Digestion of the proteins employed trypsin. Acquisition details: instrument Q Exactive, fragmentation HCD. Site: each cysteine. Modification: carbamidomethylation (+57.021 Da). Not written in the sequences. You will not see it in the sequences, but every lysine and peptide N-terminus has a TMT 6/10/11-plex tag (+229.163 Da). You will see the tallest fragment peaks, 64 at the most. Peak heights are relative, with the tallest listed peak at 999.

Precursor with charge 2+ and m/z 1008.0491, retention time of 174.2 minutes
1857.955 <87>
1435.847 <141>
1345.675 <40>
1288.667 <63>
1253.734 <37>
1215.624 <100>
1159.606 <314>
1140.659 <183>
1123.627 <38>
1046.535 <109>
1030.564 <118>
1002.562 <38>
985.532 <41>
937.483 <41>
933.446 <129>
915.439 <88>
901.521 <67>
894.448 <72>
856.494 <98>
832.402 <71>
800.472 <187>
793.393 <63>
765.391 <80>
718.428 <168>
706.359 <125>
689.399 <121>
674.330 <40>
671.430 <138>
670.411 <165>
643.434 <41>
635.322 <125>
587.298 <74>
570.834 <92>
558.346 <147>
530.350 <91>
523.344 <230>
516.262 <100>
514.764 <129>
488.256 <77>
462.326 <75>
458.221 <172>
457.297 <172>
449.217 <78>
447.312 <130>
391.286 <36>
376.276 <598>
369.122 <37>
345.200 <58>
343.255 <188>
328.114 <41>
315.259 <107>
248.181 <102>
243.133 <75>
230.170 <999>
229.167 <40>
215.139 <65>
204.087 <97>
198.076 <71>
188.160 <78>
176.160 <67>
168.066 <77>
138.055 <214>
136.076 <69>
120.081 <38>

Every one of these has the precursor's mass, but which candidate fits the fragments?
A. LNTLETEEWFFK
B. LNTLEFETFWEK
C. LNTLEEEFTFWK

Answer A: LNTLETEEWFFK.

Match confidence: 0.99
Peak labels: {"120.081": "imm(F)", "230.170": "cleaved tag", "315.259": "a1+", "343.255": "b1+", "376.276": "y1+", "457.297": "b2+", "523.344": "y2+", "530.350": "a3+", "558.346": "b3+", "643.434": "a4+", "670.411": "y3+", "671.430": "b4+", "800.472": "b5+", "856.494": "y4+", "901.521": "b6+", "985.532": "y5+", "1002.562": "a7+", "1030.564": "b7+", "1159.606": "b8+", "1215.624": "y7+", "1345.675": "b9+"}